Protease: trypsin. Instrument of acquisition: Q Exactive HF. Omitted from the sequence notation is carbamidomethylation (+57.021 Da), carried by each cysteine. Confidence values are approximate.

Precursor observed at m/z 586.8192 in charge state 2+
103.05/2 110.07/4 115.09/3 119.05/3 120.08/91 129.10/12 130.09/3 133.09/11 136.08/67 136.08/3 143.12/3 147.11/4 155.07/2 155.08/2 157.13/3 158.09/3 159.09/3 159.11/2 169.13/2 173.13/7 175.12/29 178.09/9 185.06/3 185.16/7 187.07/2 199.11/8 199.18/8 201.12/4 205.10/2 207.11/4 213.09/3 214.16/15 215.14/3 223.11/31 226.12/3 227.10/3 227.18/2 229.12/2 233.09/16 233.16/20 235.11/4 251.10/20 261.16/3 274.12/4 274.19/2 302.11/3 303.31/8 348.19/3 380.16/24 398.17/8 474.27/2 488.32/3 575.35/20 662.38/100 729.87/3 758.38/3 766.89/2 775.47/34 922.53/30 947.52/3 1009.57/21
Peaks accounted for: 120.08 imm(F); 136.08 imm(Y); 158.09 y1-NH3; 173.13 internal IS-CO; 175.12 y1; 201.12 internal IS; 207.11 internal SF-CO; 215.14 internal TL; 223.11 a2; 233.09 b2-H2O; 233.16 internal FI-CO; 235.11 internal SF; 251.10 b2; 261.16 internal FI; 274.19 y2; 348.19 internal SFI; 380.16 b3-H2O; 398.17 b3; 488.32 y4; 575.35 y5; 662.38 y6; 775.47 y7; 922.53 y8; 1009.57 y9
Ranking:
1. YSFISSTLVR, 0.99
PTMs: none; Molecular formula: C54H85N13O16; Calculated mass: 1171.6237 Da; Precursor error: +0.1 ppm; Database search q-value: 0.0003; Precursor neutral mass: 1171.624 Da; Order not fixed by the main ion series: T7-L8